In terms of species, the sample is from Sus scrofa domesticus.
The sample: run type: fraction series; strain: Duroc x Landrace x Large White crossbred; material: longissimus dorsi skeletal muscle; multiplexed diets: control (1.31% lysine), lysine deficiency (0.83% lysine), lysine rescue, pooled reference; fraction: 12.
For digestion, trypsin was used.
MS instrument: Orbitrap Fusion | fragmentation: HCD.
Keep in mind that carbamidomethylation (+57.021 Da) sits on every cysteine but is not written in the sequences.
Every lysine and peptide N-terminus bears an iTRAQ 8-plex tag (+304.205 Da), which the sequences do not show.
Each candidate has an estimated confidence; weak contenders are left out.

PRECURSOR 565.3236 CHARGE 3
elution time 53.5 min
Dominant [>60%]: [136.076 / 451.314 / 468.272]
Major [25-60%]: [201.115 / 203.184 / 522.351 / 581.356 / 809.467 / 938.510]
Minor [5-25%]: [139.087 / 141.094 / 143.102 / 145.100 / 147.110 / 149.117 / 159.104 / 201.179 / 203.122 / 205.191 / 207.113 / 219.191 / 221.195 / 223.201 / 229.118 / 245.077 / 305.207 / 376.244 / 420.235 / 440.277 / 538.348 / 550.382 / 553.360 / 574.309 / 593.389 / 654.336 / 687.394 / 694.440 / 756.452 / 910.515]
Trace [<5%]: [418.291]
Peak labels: 451.314 y_1+, 522.351 y_2+, 593.389 y_3+, 756.452 y_4+, 468.272 b_1+, 581.356 b_2+, 694.440 b_3+, 809.467 b_4+, 938.510 b_5+, 440.277 a_1+, 553.360 a_2+, 910.515 a_5+, 229.118 internal-LD, 245.077 internal-DE, 136.076 Y immonium
Peptide: YLLDEYAAK
Reliability: 0.99
Error: -3.4 ppm | Share of listed intensity explained: 61% | Bond coverage: 8 of 8 | Stretches of unproven order: none